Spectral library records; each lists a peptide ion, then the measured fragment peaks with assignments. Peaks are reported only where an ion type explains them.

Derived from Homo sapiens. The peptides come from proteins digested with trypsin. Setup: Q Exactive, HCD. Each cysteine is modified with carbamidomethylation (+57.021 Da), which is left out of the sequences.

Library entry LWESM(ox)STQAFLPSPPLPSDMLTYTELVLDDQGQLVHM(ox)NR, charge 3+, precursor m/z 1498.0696
175.121,88 y1;300.175,79 b2;308.202,138 int(PPL);436.201,112 y3;492.288,131 int(PSPPL);509.263,107 y4-CH4SO;
573.259,331 y4;607.307,181 y10++;645.281,92 b5-H2O;663.282,129 b5;672.331,129 y5;785.409,113 y6;
833.351,79 b7-H2O;961.417,72 b8-H2O;970.492,145 y8;979.428,111 b8;986.467,73 b9-CH4SO;1032.453,155 b9-H2O;
1033.442,94 b9-NH3;1050.463,314 b9;1098.551,316 y9;1149.589,146 y10-CH4SO;1179.529,124 b10-H2O;1197.535,371 b10;
1213.579,287 y10;1264.617,90 y11-CH4SO;1265.615,107 y11-CH4SO 13C;1292.607,95 b11-H2O;1293.611,112 b11-NH3;1310.619,240 b11;
1311.604,182 y11-NH3;1328.608,178 y11;1346.149,252 y23++;1346.646,473 y23++ 13C;1377.703,95 y12-CH4SO;1441.700,243 y12;
1467.742,495 y26-CH4SO++;1476.724,86 prec-CH4SO+++;1491.236,193 y26-NH3++;1499.741,1000 y26++;1540.767,139 y13;1583.277,138 y28-NH3++;
1591.777,839 b14;1653.857,83 y14
Reliability: very strong, 99%